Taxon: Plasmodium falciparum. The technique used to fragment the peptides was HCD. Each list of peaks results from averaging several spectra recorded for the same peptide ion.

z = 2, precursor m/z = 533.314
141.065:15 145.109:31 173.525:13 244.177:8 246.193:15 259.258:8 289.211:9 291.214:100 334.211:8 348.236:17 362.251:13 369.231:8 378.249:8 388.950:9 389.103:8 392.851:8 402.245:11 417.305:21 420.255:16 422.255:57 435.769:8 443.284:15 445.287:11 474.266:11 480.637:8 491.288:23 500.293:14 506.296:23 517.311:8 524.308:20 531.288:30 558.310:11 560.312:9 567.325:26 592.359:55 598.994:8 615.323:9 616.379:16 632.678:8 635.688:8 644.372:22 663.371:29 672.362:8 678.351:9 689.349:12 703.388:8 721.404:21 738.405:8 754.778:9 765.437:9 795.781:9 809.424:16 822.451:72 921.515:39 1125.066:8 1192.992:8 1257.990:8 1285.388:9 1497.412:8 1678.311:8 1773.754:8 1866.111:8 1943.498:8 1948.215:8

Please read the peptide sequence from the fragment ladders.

The precursor, m/z 533.314 with charge state 2+, has neutral mass 1064.613 Da.

Start at 19.018 (water plus a proton) and follow the y series from the C-terminus:
y1 291.214: +272.196 = K(+144.10)
y2 422.255: +131.041 = M
y4 592.359: +170.104 = possibly A + V, or G + L/I (order not shown)
y5 721.404: +129.045 = E
y6 822.451: +101.047 = T
Delta (MH+ - last y): 243.17 = V with the terminal +144.10

b ladder, read from the N-terminal end, beginning with a proton (1.007):
b1 244.177: +243.170 = V with the terminal +144.10
b3 474.266: +230.089 = possibly E + T, or M + V (order not shown)
b4 531.288: +57.022 = G
b5 644.372: +113.084 = L/I
(MH+ - H2O) less the final b ion: 403.24 = possibly K(+144.10) + M (order not shown)

This spectrum was matched to [iTRAQ4plex]-VTEGLMK[iTRAQ4plex], which has a computed mass of 1064.614 Da. Telling L from I takes more than these masses.

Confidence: very strong
Labelled peaks: 291.214 (y1) | 822.451 (y6) | 422.255 (y2) | 592.359 (y4) | 145.109 (intact tag) | 531.288 (b4) | 644.372 (b5) | 721.404 (y5) | 524.308 (p-18(2+)) | 616.379 (a5) | 474.266 (b3) | 244.177 (b1) | 703.388 (y5-18)